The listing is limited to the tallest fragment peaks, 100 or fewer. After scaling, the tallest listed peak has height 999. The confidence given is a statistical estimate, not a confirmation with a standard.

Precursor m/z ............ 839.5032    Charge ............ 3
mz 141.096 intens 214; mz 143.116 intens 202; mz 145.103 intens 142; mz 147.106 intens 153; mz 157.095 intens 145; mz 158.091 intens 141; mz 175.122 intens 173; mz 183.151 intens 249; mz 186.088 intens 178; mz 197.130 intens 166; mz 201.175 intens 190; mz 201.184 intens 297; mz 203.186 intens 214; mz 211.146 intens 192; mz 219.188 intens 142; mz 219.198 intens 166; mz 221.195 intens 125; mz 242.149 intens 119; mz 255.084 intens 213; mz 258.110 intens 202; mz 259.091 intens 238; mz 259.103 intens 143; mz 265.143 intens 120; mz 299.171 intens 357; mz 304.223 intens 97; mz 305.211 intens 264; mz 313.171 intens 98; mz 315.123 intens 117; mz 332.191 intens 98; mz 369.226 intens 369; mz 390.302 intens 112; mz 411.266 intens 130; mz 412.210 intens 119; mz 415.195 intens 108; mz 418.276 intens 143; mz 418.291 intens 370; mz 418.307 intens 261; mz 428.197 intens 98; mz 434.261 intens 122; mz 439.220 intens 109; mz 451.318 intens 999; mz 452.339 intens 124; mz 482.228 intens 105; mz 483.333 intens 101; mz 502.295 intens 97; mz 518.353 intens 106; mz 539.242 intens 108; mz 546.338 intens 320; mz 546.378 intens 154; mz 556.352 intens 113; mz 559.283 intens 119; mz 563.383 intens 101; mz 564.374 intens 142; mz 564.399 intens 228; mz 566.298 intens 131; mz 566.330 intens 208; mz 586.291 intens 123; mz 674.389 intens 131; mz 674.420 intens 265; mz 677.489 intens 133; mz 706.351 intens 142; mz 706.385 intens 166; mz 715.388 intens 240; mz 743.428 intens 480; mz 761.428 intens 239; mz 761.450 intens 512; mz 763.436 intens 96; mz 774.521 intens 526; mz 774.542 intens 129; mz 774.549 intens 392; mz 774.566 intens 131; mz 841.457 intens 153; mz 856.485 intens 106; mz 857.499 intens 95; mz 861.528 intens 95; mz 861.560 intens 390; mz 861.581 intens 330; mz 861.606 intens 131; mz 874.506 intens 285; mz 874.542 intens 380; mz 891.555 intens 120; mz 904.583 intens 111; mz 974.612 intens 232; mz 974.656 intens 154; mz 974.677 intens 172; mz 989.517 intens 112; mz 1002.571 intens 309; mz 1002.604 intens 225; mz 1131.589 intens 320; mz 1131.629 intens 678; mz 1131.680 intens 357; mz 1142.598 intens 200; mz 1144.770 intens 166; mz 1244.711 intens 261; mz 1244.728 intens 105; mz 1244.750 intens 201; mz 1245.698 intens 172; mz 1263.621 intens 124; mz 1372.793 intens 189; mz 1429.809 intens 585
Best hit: [iTRAQ8plex]-IQQSLQEIQGIISPLLK[iTRAQ8plex]
Confidence: secure
Other contenders: none found
Monoisotopic mass: 2515.5199 Da | Precursor mass error: -12.8 ppm | Backbone bonds with an ion: 15 of 16
Matched peaks: 451.318 (y1) | 1131.629 (b7) | 1429.809 (b10) | 761.450 (b4) | 743.428 (b4-H2O) | 874.542 (b5) | 418.291 (b1) | 299.171 (int IQG) | 861.581 (y5) | 674.420 (b3) | 305.211 (cleaved tag) | 1244.711 (b8) | 564.399 (y2) | 1002.604 (b6) | 1372.793 (b9) | 1144.770 (y8) | 974.656 (y6) | 564.374 (y8-NH3++) | 677.489 (y3) | 774.542 (y4) | 390.302 (a1) | 518.353 (a2) | 857.499 (b5-NH3)

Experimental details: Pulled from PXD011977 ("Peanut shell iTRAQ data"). This sample is of Arachis hypogaea origin. Peptides were generated by digestion with trypsin. Analysis was carried out on TripleTOF 5600.